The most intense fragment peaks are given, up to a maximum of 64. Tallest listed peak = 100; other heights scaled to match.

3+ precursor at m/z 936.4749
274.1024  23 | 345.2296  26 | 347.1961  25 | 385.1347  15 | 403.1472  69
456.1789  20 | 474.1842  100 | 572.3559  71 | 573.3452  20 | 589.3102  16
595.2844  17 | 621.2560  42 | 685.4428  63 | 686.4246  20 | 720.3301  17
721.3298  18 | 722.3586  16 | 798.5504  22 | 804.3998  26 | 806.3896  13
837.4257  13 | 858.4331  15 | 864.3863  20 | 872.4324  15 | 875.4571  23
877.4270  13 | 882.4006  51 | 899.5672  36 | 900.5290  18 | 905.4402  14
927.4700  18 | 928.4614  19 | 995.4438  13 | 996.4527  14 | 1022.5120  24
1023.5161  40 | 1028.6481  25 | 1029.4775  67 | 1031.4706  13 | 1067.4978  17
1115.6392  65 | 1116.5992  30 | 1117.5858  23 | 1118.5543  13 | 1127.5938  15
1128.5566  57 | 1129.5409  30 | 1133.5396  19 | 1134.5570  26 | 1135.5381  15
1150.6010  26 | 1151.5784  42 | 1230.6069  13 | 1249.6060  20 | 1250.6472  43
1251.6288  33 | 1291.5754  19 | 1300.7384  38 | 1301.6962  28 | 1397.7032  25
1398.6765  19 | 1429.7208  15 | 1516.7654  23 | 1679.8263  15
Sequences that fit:
* GH(cam)TEIDTAFVYSEGQSETILGGLGLR (prob. 20%)
* (cam)-GHTEIDTAFVYSEGQSETILGGLGLR (prob. 10%)
* something else (prob. 70%)
Same sequence; the site is what is uncertain.
Peaks accounted for (first sequence):
274.1024  23 <internal SEG> | 345.2296  26 <y3> | 347.1961  25 <none> | 385.1347  15 <none> | 403.1472  69 <none>
456.1789  20 <none> | 474.1842  100 <none> | 572.3559  71 <y6> | 573.3452  20 <none> | 589.3102  16 <none>
595.2844  17 <b5> | 621.2560  42 <none> | 685.4428  63 <y7> | 686.4246  20 <none> | 720.3301  17 <none>
721.3298  18 <none> | 722.3586  16 <none> | 798.5504  22 <none> | 804.3998  26 <none> | 806.3896  13 <none>
837.4257  13 <none> | 858.4331  15 <none> | 864.3863  20 <b8-H2O> | 872.4324  15 <none> | 875.4571  23 <none>
877.4270  13 <none> | 882.4006  51 <b8> | 899.5672  36 <y9> | 900.5290  18 <none> | 905.4402  14 <none>
927.4700  18 <none> | 928.4614  19 <none> | 995.4438  13 <none> | 996.4527  14 <b18-H2O++> | 1022.5120  24 <none>
1023.5161  40 <none> | 1028.6481  25 <none> | 1029.4775  67 <b9> | 1031.4706  13 <none> | 1067.4978  17 <none>
1115.6392  65 <y11> | 1116.5992  30 <none> | 1117.5858  23 <none> | 1118.5543  13 <none> | 1127.5938  15 <none>
1128.5566  57 <b10> | 1129.5409  30 <none> | 1133.5396  19 <none> | 1134.5570  26 <none> | 1135.5381  15 <none>
1150.6010  26 <none> | 1151.5784  42 <none> | 1230.6069  13 <none> | 1249.6060  20 <none> | 1250.6472  43 <none>
1251.6288  33 <none> | 1291.5754  19 <b11> | 1300.7384  38 <y13> | 1301.6962  28 <none> | 1397.7032  25 <none>
1398.6765  19 <none> | 1429.7208  15 <none> | 1516.7654  23 <none> | 1679.8263  15 <y16>

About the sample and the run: The sample was sourced from Homo sapiens. Protease used: trypsin. Instrument and fragmentation method: Q Exactive HF, HCD.